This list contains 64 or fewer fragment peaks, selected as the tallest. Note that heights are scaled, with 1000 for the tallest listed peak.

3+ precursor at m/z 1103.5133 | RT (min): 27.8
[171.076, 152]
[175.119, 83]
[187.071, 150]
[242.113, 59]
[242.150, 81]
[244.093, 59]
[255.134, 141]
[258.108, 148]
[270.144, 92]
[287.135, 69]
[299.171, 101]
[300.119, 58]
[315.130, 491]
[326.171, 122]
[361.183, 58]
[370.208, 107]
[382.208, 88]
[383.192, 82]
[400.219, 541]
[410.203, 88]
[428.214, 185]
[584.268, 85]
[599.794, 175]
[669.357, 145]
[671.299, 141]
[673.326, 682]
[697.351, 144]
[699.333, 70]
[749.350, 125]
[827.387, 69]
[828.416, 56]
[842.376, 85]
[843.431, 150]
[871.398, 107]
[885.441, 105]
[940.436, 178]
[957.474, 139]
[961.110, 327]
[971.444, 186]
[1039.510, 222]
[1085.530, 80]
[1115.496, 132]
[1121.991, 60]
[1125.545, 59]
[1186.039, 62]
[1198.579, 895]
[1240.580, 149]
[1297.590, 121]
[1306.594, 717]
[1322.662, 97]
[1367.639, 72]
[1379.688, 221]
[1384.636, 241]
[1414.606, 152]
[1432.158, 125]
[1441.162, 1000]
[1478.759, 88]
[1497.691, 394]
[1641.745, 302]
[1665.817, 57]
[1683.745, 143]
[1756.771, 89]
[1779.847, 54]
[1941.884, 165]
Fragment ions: y31²⁺ = 1441.162; y13 = 1198.579; y28²⁺ = 1306.594; y7 = 673.326; a5 = 400.219; b4 = 315.130; y16 = 1497.691; y18 = 1641.745; y15 = 1384.636; y21²⁺ = 971.444; b5 = 428.214; y13²⁺ = 599.794; y21 = 1941.884; int(P[Oxidation]G) = 171.076; b2 = 187.071; y9 = 843.431; b3 = 258.108; a8 = 669.357; b8 = 697.351; y10 = 957.474; y31-H2O²⁺ = 1432.158; y16²⁺ = 749.350; y28-H2O²⁺ = 1297.590; int(P[Oxidation]GAK) = 370.208; int(P[Oxidation]GV) = 270.144; y19 = 1756.771; b5-H2O = 410.203; y1 = 175.119; int(P[Oxidation]GVP[Oxidation]) = 383.192; int(AGI) = 242.150; y12 = 1085.530; b15 = 1367.639; y2-NH3 = 287.135; y25²⁺ = 1186.039; y24²⁺ = 1121.991; int(P[Oxidation]GA) = 242.113; y3 = 361.183; int(P[Oxidation]GE) = 300.119
First choice: GEAGIP[Oxidation]GVP[Oxidation]GAKGEDGKDGSP[Oxidation]GEP[Oxidation]GANGLP[Oxidation]GAAGER (confidence 0.70)

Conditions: Source species: Homo sapiens. Protease used: trypsin. Peptides were fragmented with HCD and the spectra were recorded on Orbitrap Fusion Lumos.